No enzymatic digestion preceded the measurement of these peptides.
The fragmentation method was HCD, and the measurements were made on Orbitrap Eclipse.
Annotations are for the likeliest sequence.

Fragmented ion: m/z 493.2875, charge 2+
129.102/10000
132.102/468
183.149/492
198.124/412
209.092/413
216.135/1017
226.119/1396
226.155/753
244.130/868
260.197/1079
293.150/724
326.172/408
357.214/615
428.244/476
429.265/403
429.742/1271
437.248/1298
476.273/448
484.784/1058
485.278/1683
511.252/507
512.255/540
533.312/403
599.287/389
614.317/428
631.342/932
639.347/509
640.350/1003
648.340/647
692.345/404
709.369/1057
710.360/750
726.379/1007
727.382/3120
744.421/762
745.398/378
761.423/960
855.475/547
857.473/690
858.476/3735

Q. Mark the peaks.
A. 132.102 (y1); 226.155 (b2); 260.197 (y2); 639.347 (b6); 726.379 (b7); 857.473 (y8)

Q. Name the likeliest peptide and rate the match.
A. KPLDNASKL
Confidence in the match: 0.99
Not ruled out: n/a

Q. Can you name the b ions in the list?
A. b2, b6 and b7.

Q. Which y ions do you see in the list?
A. y1, y2 and y8.